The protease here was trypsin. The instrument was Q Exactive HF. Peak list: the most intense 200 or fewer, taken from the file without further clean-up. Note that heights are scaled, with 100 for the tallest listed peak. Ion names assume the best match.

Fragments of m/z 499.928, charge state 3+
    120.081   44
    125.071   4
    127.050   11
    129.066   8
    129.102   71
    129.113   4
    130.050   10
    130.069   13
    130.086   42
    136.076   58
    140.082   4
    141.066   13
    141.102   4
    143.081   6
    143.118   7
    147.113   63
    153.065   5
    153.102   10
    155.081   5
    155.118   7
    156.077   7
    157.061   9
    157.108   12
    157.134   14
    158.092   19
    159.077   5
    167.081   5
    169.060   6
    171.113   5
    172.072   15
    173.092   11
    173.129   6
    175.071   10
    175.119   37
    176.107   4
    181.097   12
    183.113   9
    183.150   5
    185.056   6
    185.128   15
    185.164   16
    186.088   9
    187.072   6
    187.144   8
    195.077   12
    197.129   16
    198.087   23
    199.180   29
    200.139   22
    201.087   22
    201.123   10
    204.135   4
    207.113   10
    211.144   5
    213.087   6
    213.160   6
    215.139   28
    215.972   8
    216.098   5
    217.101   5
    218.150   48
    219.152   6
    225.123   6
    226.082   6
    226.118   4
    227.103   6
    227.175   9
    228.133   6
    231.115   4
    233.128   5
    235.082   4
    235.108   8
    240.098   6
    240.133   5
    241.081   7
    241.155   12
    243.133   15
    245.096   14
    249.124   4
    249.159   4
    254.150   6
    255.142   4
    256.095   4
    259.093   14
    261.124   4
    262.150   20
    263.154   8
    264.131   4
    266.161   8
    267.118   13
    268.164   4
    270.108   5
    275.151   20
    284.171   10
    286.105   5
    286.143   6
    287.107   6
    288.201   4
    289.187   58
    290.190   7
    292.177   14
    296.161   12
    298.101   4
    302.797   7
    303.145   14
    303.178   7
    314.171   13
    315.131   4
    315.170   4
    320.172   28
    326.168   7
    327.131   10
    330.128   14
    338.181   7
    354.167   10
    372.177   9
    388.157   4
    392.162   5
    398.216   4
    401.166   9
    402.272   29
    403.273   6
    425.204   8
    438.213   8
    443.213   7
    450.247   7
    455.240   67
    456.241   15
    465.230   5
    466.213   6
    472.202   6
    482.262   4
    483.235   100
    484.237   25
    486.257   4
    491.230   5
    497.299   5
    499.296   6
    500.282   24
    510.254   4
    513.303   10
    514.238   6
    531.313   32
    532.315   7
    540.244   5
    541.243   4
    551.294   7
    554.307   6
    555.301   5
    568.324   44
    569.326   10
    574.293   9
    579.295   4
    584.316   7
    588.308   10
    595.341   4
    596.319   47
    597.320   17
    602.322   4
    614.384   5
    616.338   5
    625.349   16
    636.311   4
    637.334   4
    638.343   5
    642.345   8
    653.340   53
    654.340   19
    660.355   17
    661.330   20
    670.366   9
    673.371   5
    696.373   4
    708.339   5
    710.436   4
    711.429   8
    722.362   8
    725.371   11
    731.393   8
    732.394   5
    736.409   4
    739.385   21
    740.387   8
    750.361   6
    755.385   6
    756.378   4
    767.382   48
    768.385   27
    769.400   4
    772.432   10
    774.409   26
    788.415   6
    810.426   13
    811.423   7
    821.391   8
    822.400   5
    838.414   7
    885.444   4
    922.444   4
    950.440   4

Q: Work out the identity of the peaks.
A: 147.113 [y(1)+], 218.150 [y(2)+], 289.187 [y(3)+], 402.272 [y(4)+], 531.313 [y(5)+], 266.161 [y(5)++], 660.355 [y(6)+], 731.393 [y(7)+], 320.172 [b(2)+], 483.235 [b(3)+], 596.319 [b(4)+], 653.340 [b(5)+], 767.382 [b(6)+], 838.414 [b(7)+], 129.102 [y(1)-H2O+], 130.086 [y(1)-NH3+], 200.139 [y(2)-H2O+], 201.123 [y(2)-NH3+], 513.303 [y(5)-H2O+], 642.345 [y(6)-H2O+], 303.145 [b(2)-NH3+], 466.213 [b(3)-NH3+], 579.295 [b(4)-NH3+], 636.311 [b(5)-NH3+], 750.361 [b(6)-NH3+], 821.391 [b(7)-NH3+], 950.440 [b(8)-NH3+], 540.244 [b(9)-NH3++], 129.113 [a(1)+], 292.177 [a(2)+], 455.240 [a(3)+], 568.324 [a(4)+], 625.349 [a(5)+], 739.385 [a(6)+], 810.426 [a(7)+], 143.081 [internal AA], 143.118 [internal LG-CO], 157.134 [internal IA-CO], 158.092 [internal NA-CO], 171.113 [internal LG], 172.072 [internal GN], 173.092 [internal AE-CO], 185.128 [internal IA], 186.088 [internal NA], 201.087 [internal AE], 215.139 [internal EI-CO], 225.123 [internal EI-H2O], 241.081 [internal EE-H2O], 243.133 [internal EI], 259.093 [internal EE], 296.161 [internal EIA-H2O], 314.171 [internal EIA], 315.131 [internal NAE], 330.128 [internal AEE], 354.167 [internal EEI-H2O], 372.177 [internal EEI], 443.213 [internal AEEI], 136.076 [Y immonium], 219.152 [y(2)+ 13C], 290.190 [y(3)+ 13C], 403.273 [y(4)+ 13C], 456.241 [a(3)+ 13C], 484.237 [b(3)+ 13C], 532.315 [y(5)+ 13C], 569.326 [a(4)+ 13C], 597.320 [b(4)+ 13C], 654.340 [b(5)+ 13C], 732.394 [y(7)+ 13C], 740.387 [a(6)+ 13C], 768.385 [b(6)+ 13C], 811.423 [a(7)+ 13C], 822.400 [b(7)-NH3+ 13C]

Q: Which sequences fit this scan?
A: {"RYYLGNAEEIAAK": 0.99}